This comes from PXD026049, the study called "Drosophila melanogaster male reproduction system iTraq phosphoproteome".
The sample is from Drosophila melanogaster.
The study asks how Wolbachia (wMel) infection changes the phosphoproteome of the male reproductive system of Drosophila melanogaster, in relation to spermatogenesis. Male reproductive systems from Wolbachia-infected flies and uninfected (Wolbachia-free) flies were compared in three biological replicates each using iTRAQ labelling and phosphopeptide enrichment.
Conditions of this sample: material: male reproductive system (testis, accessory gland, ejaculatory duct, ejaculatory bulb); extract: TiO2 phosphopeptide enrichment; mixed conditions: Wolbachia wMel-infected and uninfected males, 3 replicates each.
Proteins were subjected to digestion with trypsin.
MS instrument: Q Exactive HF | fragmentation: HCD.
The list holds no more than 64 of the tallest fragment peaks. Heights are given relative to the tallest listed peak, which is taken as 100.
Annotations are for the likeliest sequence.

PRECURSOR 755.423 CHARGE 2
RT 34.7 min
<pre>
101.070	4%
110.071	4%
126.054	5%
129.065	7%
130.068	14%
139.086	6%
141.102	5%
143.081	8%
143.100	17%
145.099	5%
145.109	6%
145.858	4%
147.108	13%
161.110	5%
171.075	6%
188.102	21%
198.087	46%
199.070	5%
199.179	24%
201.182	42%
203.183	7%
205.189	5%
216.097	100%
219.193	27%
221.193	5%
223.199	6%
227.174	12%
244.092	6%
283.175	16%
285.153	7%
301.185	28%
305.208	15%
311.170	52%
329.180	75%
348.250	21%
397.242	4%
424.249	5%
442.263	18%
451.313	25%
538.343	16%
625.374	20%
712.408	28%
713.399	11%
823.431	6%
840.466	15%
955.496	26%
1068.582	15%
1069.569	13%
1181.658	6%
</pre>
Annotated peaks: 216.10 = b2 | 329.18 = b3 | 311.17 = b3-H2O | 198.09 = b2-H2O | 712.41 = y4 | 301.19 = a3 | 955.50 = y6 | 451.31 = y1 | 199.18 = int. LL-CO | 188.10 = a2 | 625.37 = y3 | 442.26 = b4 | 538.34 = y2 | 1068.58 = y7 | 840.47 = y5 | 305.21 = cleaved tag | 227.17 = int. LL | 1181.66 = y8 | 244.09 = int. DQ | 823.43 = y5-NH3 | 424.25 = b4-H2O | 199.07 = b2-NH3 | 101.07 = immonium Q
Best hit: NTLLLDQSSSK[+304.2054]
Confidence in the match: 99%
Mods: an iTRAQ 8-plex tag on K11 | Formula: C57[13C]7H112N17[15N]O23 | Share of listed intensity explained: 68% | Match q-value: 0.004 | Observed mass: 1508.831 Da